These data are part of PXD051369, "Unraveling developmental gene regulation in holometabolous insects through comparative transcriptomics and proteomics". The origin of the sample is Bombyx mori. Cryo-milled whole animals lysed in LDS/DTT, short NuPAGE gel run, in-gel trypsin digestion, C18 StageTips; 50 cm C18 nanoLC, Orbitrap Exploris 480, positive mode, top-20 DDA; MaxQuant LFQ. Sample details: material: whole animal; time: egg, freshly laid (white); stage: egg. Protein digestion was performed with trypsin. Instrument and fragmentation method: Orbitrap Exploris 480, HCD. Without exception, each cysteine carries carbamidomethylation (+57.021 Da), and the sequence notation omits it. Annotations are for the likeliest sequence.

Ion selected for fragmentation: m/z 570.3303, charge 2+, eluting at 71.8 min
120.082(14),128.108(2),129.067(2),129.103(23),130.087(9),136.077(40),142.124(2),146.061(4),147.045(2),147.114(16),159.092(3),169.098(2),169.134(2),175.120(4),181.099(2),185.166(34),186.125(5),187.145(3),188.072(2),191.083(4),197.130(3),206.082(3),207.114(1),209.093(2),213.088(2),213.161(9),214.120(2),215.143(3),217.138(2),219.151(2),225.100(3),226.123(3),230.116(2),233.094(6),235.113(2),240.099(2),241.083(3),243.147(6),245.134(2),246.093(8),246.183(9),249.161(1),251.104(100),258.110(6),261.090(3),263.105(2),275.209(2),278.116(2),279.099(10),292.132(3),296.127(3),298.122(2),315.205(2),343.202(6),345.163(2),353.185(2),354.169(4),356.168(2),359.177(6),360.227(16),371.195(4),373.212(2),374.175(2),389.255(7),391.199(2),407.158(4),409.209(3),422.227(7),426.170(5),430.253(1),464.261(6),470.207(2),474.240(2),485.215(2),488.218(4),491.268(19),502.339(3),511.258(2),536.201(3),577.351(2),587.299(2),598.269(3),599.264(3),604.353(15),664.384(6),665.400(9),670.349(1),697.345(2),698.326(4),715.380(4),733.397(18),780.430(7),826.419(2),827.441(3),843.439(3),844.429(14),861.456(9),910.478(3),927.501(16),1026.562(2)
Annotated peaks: 147.11 y1 +K; 275.21 y2 +K; 389.26 y3 +N; 502.34 y4 +I; 665.40 y5 +Y; 780.43 y6 +D; 927.50 y7 +F; 464.26 y7^2; 1026.56 y8 +V; 213.16 b2 +LV; 360.23 b3 +F; 129.10 y1-H2O; 130.09 y1-NH3; 910.48 y7-NH3; 733.40 b6-H2O; 185.17 a2; 391.20 int(YIN); 426.17 int(FDY); 120.08 F immonium; 136.08 Y immonium
Sequence: LVFDYINKK (prob. 99%)
Modified residues: none; Elemental formula: C55H86N12O14; Calculated monoisotopic mass: 1138.6386 Da; Mass error: +6.5 ppm; Explained intensity: 38%; Taxon: Bombyx mori; Neutral mass: 1138.646 Da; Order taken from the database: none
Probably mixed in: DYQELMNVK [z=2] - 246.18 y2; 279.10 b2; 407.16 b3; 491.27 y4; 536.20 b4; 604.35 y5; 861.46 y7